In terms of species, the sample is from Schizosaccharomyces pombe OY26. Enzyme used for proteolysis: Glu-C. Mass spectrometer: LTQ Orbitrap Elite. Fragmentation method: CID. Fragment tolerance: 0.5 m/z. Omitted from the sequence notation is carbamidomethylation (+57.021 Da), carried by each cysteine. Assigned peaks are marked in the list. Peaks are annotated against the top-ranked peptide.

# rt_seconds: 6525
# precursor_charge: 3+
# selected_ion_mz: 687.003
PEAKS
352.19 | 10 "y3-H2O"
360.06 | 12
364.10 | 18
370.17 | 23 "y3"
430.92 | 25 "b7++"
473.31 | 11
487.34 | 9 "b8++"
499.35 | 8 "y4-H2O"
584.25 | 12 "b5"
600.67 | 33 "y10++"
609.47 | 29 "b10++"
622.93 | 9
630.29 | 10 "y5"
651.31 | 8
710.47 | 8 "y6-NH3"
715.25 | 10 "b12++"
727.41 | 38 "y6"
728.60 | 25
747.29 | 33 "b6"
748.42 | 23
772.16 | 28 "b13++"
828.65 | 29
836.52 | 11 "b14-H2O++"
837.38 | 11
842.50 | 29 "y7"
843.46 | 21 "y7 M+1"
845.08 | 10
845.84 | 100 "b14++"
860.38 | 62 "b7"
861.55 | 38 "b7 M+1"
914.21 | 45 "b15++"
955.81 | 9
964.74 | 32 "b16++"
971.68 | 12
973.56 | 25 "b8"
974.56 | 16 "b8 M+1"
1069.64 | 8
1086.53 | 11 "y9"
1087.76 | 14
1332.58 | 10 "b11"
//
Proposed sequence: HFQGNYLLDEDPLFHTL
Est. probability: 0.99
Explained intensity: 77%
Residues whose order the peaks leave open: H1-N5, D9-E10